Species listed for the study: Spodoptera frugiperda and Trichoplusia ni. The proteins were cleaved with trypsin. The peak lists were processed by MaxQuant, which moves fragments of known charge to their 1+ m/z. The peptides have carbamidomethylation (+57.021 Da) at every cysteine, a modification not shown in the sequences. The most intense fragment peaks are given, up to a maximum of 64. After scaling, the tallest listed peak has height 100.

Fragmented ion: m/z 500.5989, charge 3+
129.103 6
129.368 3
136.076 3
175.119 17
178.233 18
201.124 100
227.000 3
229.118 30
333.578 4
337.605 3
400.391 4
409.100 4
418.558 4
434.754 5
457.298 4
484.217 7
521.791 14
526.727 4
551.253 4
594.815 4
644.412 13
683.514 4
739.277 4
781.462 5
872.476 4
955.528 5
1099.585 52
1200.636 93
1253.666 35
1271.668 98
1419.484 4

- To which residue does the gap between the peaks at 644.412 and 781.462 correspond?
  Observed 137.050, residue mass 137.059, matched to histidine (H).

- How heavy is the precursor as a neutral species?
  1498.775 Da, calculated as (m/z − 1.00728) × 3.

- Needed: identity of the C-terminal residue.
  R = arginine.

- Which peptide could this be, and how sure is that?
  {"DLATGSSSHEVLKR": "confident"}

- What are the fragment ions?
  175.119 → y1+
201.124 → a2+
229.118 → b2+
434.754 → y7++
484.217 → b10-H2O++
521.791 → y9++
644.412 → y5+
781.462 → y6+
955.528 → y8+
1099.585 → y10+
1200.636 → y11+
1253.666 → y12-H2O+
1271.668 → y12+

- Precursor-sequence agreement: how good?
  The expected m/z is 500.5986, making the error +0.6 ppm.

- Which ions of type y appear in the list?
  y1, y5, y6, y7, y8, y9, y10, y11 and y12.

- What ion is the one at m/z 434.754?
  That's y7++ at m/z 434.754, in other words the last 7 residues (SHEVLKR), charge 2+.

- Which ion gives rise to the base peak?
  That peak, m/z 201.124, is a2+: the first 2 residues (DL), charge 1+, minus CO.